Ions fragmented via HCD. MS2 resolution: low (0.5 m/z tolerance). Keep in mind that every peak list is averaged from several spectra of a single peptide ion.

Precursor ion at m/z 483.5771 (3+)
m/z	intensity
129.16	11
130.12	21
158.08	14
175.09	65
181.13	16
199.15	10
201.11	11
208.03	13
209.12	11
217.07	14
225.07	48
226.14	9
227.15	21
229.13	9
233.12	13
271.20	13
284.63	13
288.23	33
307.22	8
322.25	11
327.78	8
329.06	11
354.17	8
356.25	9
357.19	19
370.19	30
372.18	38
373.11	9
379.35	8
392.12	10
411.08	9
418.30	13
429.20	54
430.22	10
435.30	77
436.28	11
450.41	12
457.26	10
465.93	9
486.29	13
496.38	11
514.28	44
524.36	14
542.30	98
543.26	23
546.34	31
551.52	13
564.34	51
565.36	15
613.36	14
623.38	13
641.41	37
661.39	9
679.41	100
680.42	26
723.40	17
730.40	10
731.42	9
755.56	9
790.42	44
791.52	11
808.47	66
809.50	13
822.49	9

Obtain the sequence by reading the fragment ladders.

In neutral form, the 3+ precursor at m/z 483.5771 has a mass of 1447.709 Da.

With water plus a proton (19.018) as the starting point, the y ladder from the C-terminus reads:
y1 175.09: +156.07 = R
y2 288.23: +113.14 = L/I
y3 435.30: +147.07 = F
y4 564.34: +129.04 = E
y5 679.41: +115.07 = D
y6 808.47: +129.06 = E
Subtract the last y ion from the whole peptide (MH+): 640.25 = an open gap

b series read N-terminus first; origin at a proton (1.007):
b2 225.07: +224.06 = possibly H + S
b3 372.18: +147.11 = F
b4 429.20: +57.02 = G
b5 542.30: +113.10 = L/I
b6 641.41: +99.11 = V

From these steps alone: <gap 224.06>FGLVEDEFLR. Read L as L or I.

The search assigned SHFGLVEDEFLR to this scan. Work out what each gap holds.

224.06: SH, 224.091 by calculation
Calculated mass 1447.710 Da; observed 1447.709 Da.

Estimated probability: 99%
Fragment annotation:
m/z 158.08: y1-NH3
m/z 175.09: y1
m/z 225.07: b2
m/z 271.20: y2-NH3
m/z 288.23: y2
m/z 354.17: b3-H2O
m/z 372.18: b3
m/z 373.11: b3 isotope
m/z 418.30: y3-NH3
m/z 429.20: b4
m/z 430.22: b4 isotope
m/z 435.30: y3
m/z 436.28: y3 isotope
m/z 542.30: b5
m/z 543.26: b5 isotope
m/z 546.34: y4-H2O
m/z 564.34: y4
m/z 565.36: y4 isotope
m/z 623.38: b6-H2O
m/z 641.41: b6
m/z 661.39: y5-H2O
m/z 679.41: y5
m/z 680.42: y5 isotope
m/z 808.47: y6
m/z 809.50: y6 isotope